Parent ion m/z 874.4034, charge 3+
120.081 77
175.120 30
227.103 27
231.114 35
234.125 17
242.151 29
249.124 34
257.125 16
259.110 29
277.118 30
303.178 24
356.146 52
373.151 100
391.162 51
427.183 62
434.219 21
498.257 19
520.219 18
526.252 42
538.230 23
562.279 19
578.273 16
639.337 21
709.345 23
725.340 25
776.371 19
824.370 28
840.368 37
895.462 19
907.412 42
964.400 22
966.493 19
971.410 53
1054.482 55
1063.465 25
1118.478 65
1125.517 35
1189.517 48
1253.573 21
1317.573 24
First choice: EFNFPEEAVLQQAFM(+15.99)DFQMQR
Probability: 80%
Other possibilities: EFNFPEEAVLQQAFMDFQM(+15.99)QR 15%
The peaks do not settle the modification site.
Source protein: Serine/threonine-protein phosphatase 6 regulatory subunit 1 (PPP6R1, Q9UPN7)
Measured neutral mass: 2620.188 Da
Peak labels (top candidate):
m/z 120.081: Imm-F
m/z 175.120: y1
m/z 227.103: int PE
m/z 242.151: int LQ
m/z 249.124: a2
m/z 257.125: int QQ
m/z 259.110: b2-H2O
m/z 277.118: b2
m/z 303.178: y2
m/z 356.146: int PEE
m/z 373.151: b3-H2O
m/z 391.162: b3
m/z 427.183: int PEEA
m/z 434.219: y3
m/z 520.219: b4-H2O
m/z 526.252: int PEEAV
m/z 538.230: b4
m/z 562.279: y4
m/z 639.337: int PEEAVL
m/z 709.345: y5
m/z 824.370: y6
m/z 907.412: y7-CH4SO
m/z 964.400: b8
m/z 971.410: y7
m/z 1054.482: y8-CH4SO
m/z 1063.465: b9
m/z 1118.478: y8
m/z 1125.517: y9-CH4SO
m/z 1189.517: y9
m/z 1253.573: y10-CH4SO
m/z 1317.573: y10

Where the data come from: Sample from Homo sapiens. Protease: trypsin. Fragmentation technique: HCD.